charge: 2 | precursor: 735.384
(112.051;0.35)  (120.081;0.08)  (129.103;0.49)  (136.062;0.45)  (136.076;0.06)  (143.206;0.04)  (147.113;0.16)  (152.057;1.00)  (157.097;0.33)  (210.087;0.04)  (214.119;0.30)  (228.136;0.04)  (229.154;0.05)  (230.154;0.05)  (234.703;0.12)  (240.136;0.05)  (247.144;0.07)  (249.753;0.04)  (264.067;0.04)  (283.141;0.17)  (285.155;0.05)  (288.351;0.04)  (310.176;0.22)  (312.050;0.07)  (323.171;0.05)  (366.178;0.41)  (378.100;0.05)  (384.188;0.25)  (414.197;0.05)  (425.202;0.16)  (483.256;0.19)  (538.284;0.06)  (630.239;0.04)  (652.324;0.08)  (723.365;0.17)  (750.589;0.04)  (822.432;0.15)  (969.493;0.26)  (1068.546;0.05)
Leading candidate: (+43.01)-LGSTVFVANLDYK [secure]
Elemental formula: C67H104N16O21
Theoretical neutral mass: 1468.7562 Da
Organism: Homo sapiens
Neutral mass: 1468.753 Da
Labelled peaks: 147.113 = y1 | 310.176 = y2 | 425.202 = y3 | 538.284 = y4 | 652.324 = y5 | 723.365 = y6 | 822.432 = y7 | 969.493 = y8 | 157.097 = b1 | 214.119 = b2 | 283.141 = b3-H2O | 384.188 = b4-H2O | 483.256 = b5-H2O | 129.103 = a1 | 228.136 = NL internal | 247.144 = VF internal | 285.155 = VAN internal | 414.197 = ANLD internal | 120.081 = F immonium | 136.076 = Y immonium

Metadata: The origin of the sample is Homo sapiens. Sample conditions: material: lung tissue; clinical group: lung squamous cell carcinoma tumor; method: label-free LC-MS/MS, Q Exactive, basic reversed-phase fractionation; fraction: bRPLC fraction 05. Peptides were generated by digestion with trypsin. How were the ions fragmented? By HCD.